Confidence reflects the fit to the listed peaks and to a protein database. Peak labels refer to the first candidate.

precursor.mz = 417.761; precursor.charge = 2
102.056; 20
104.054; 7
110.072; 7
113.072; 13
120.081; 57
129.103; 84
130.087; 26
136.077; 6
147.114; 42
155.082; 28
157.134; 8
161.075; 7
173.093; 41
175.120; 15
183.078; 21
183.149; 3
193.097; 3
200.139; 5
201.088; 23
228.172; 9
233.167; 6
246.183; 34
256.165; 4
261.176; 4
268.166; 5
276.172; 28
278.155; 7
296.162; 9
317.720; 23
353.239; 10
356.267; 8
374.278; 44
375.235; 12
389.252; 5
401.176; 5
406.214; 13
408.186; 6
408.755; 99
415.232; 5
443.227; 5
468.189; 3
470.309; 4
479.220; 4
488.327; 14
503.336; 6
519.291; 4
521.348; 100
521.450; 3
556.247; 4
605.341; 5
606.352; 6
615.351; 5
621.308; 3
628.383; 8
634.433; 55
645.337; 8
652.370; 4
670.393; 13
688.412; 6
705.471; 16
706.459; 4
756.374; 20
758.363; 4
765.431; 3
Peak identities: y1 +K at 147.114; y2 +V at 246.183; y3 +K at 374.278; y4 +F at 521.348; y4++ at 261.176; y5 +L at 634.433; y5++ at 317.720; y6 +A at 705.471; y6++ at 353.239; b2 +EA at 201.088; b6 at 688.412; y1-H2O at 129.103; y1-NH3 at 130.087; y2-H2O at 228.172; y3-H2O at 356.267; y4-H2O at 503.336; b2-H2O at 183.078; b3-H2O at 296.162; b4-H2O at 443.227; b6-H2O at 670.393; a1 at 102.056; a2 at 173.093; parent-H2O++ at 408.755; internal FK at 276.172; internal LFKV at 488.327; imm(F) at 120.081
Putative peptide: EALFKVK (confidence 99%)
Mods: none
Molecular formula: C40H67N9O10
Monoisotopic mass: 833.5011 Da
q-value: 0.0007
Taxon: Acididesulfobacillus acetoxydans
Order not shown by the fragments: none

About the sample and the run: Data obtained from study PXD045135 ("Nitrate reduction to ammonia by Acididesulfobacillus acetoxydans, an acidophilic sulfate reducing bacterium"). The biological material was derived from Acididesulfobacillus acetoxydans. The digest was prepared with trypsin. Fragmentation: HCD; instrument: Orbitrap Exploris 480.